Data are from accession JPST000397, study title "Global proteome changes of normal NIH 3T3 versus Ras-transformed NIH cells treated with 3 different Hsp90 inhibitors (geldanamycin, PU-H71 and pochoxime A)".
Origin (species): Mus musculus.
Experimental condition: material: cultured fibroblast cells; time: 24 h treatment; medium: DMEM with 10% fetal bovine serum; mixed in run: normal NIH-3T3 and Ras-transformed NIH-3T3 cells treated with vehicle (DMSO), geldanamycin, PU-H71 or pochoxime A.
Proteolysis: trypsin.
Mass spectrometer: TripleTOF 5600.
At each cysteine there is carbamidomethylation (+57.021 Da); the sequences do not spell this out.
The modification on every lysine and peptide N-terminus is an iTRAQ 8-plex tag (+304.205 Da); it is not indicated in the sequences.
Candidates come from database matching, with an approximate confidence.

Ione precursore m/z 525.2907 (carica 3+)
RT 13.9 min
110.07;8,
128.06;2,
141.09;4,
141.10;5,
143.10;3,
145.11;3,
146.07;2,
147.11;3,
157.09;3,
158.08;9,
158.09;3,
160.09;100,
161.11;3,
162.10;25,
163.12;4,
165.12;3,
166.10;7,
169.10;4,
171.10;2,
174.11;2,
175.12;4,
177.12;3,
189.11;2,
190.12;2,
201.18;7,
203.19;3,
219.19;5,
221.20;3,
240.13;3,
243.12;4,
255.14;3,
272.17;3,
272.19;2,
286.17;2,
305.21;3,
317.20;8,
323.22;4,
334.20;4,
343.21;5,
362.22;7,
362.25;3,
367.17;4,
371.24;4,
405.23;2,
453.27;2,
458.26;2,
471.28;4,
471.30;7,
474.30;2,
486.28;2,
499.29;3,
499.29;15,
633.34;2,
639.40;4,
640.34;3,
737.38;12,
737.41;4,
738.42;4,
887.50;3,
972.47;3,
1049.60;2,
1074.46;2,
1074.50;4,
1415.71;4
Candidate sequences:
  GHPAAVPGPDVPR: 90%
PTMs: only the fixed ones | Elemental formula: C63[13C]7H112N21[15N]O19 | Calculated monoisotopic mass: 1572.8679 Da | Protein match: Melanoma-associated antigen E1 (Magee1, Q6PCZ4) | Stretches of unproven order: G1-H2, P3-A4, G8-D10
Peak assignments: immonium H = 110.07; y1-NH3+ = 158.09; y1+ = 175.12; y2-NH3+ = 255.14; y2+ = 272.17; whole tag = 305.21; b4++ = 334.20; y3+ = 371.24; a2+ = 471.30; b2+ = 499.29; y6+ = 640.34; y7+ = 737.38; b5+ = 738.42